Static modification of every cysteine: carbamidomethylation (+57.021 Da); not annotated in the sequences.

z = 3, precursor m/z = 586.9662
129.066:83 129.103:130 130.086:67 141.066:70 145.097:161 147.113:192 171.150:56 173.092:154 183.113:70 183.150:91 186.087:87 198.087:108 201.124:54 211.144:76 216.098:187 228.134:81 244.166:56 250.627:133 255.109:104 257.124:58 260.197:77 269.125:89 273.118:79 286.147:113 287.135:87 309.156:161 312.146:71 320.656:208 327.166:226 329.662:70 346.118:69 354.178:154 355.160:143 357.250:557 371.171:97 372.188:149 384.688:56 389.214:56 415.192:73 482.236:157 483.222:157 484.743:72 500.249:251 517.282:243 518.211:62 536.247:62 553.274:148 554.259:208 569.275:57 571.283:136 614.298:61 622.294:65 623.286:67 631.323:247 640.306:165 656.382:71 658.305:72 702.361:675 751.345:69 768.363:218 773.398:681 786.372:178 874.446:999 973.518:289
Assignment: QGSVQASQVTAANCPLK
Confidence: near certain, 99%
Precursor error: +2.1 ppm | Intensity explained: 81% | Precursor neutral mass: 1757.877 Da
Assigned peaks:
129.066 83 ?
129.103 130 y1-H2O
130.086 67 y1-NH3
141.066 70 ?
145.097 161 TA-CO internal
147.113 192 y1
171.150 56 ?
173.092 154 TA internal
183.113 70 VT-H2O internal
183.150 91 PL-CO internal
186.087 87 b2
198.087 108 SQ-H2O internal
201.124 54 VT internal
211.144 76 PL internal
216.098 187 SQ internal
228.134 81 VQ internal
244.166 56 ?
250.627 133 y4-NH3²⁺
255.109 104 b3-H2O
257.124 58 AAN internal
260.197 77 y2
269.125 89 QAS-H2O internal
273.118 79 b3
286.147 113 ?
287.135 87 QAS internal
309.156 161 ?
312.146 71 ?
320.656 208 ?
327.166 226 ?
329.662 70 ?
346.118 69 ANC internal
354.178 154 b4-H2O
355.160 143 b4-NH3
357.250 557 y3
371.171 97 ?
372.188 149 b4
384.688 56 ?
389.214 56 ?
415.192 73 QASQ internal
482.236 157 b5-H2O
483.222 157 b5-NH3
484.743 72 ?
500.249 251 b5
517.282 243 y4
518.211 62 ?
536.247 62 ?
553.274 148 b6-H2O
554.259 208 b6-NH3
569.275 57 ?
571.283 136 b6
614.298 61 y5-NH3
622.294 65 ?
623.286 67 ?
631.323 247 y5
640.306 165 b7-H2O
656.382 71 ?
658.305 72 ?
702.361 675 y6
751.345 69 ?
768.363 218 b8-H2O
773.398 681 y7
786.372 178 b8
874.446 999 y8
973.518 289 y9

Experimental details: enzyme=trypsin. Frag. method: HCD.